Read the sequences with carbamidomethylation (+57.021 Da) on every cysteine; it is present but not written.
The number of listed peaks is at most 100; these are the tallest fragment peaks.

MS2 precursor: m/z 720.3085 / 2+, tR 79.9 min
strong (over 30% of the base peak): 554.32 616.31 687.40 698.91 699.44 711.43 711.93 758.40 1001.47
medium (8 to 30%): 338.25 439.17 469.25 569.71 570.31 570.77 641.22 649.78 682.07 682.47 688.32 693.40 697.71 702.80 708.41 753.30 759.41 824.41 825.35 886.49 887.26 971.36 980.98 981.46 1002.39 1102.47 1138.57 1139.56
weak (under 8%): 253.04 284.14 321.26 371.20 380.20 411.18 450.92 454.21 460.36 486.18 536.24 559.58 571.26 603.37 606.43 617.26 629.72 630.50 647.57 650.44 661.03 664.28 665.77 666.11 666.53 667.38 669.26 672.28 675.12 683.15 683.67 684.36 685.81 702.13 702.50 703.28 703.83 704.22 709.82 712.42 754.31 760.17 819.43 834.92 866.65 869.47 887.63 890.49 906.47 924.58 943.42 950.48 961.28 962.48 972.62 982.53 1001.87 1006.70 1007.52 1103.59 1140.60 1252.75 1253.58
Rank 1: (+27.99)-LCHDQAAFMYR (85%)
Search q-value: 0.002; Source protein: ShKT domain-containing protein (AB1Y20_023137, A0AB34JDI6); Residues: 228-238; Precursor neutral mass: 1438.602 Da; Residues whose order the peaks leave open: Y10-R11
Assignments: b2-18 284.14; y2-17 321.26; y2 338.25; a3 411.18; b3 439.17; y3 469.25; b4-18 536.24; b4 554.32; y9^2 569.71; y4 616.31; y4 M+1 617.26; y10^2 649.78; b5-18 664.28; y5 687.40; y5 M+1 688.32; parent-18^2 711.43; b6 753.30; b6 M+1 754.31; y6 758.40; y6 M+1 759.41; b7 824.41; b7 M+1 825.35; y7-17 869.47; y7 886.49; a8 943.42; b8 971.36; y8 1001.47; b9 1102.47; b9 M+1 1103.59; y9 1138.57

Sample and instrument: Sample from Prymnesium parvum. Conditions of this sample: strain: 12B1; material: lyophilized cell pellet; extract: tryptic peptides (urea/SDS lysate). Protease for the digest: trypsin. Spectra from Orbitrap Fusion, fragmentation method CID. The fragment scans are low resolution (about ±0.5 m/z).